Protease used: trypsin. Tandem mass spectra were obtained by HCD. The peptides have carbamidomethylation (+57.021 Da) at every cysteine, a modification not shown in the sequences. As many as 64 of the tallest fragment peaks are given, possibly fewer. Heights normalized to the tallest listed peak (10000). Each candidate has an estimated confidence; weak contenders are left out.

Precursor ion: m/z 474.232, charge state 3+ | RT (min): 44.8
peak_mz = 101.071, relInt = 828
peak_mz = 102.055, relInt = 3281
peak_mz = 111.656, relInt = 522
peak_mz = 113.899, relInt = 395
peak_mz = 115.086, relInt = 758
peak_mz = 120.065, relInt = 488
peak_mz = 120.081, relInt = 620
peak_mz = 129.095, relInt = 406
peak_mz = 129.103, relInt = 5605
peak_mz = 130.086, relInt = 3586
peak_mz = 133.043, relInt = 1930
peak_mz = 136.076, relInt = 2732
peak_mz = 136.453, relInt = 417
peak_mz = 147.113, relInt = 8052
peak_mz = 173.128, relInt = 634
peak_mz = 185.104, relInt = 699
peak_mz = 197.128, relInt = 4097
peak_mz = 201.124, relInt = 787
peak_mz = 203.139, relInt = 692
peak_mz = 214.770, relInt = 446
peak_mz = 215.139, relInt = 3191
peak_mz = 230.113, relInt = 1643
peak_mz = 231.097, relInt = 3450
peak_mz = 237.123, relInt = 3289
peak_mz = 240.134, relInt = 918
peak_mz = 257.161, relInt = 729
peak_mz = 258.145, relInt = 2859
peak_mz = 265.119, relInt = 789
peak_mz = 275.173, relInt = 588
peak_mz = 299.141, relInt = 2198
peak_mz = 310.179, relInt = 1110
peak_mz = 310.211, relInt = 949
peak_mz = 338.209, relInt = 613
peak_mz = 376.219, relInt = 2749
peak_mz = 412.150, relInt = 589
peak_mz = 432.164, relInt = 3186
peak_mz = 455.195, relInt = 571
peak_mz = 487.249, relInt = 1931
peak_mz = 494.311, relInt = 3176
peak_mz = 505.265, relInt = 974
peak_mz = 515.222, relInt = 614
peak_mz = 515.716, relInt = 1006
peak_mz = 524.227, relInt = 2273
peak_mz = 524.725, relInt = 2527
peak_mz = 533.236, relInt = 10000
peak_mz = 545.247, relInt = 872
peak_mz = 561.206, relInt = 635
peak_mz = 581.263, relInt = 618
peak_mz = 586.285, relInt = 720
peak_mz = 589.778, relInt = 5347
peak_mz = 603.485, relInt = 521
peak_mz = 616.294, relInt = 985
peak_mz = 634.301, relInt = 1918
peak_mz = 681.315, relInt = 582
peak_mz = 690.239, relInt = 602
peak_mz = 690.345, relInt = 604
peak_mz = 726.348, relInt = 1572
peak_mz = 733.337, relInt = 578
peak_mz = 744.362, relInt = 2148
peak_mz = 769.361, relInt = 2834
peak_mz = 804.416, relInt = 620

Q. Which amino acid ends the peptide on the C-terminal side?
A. It is lysine (K).

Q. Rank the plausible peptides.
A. ELIRCDEETQK, probability 0.99

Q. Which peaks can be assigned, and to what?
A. y1 (147.113) | y2 (275.173) | y3 (376.219) | y4 (505.265) | y5 (634.301) | y8^2 (533.236) | y9^2 (589.778) | y1-H2O (129.103) | y1-NH3 (130.086) | y2-H2O (257.161) | y2-NH3 (258.145) | y4-H2O (487.249) | y5-H2O (616.294) | y8-H2O^2 (524.227) | y8-NH3^2 (524.725) | y9-NH3^2 (581.263) | b3-H2O (338.209) | b4-H2O (494.311) | b6-H2O (769.361) | a1 (102.055) | a2 (215.139) | internal TQ (230.113) | internal ET (231.097) | internal RCD (432.164) | internal IRCD (545.247) | internal RCDE (561.206) | immonium Q (101.071) | immonium C(cam) (133.043)

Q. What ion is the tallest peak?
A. Peak m/z 533.236 -> y8^2: the last 8 residues (RCDEETQK), charge 2+.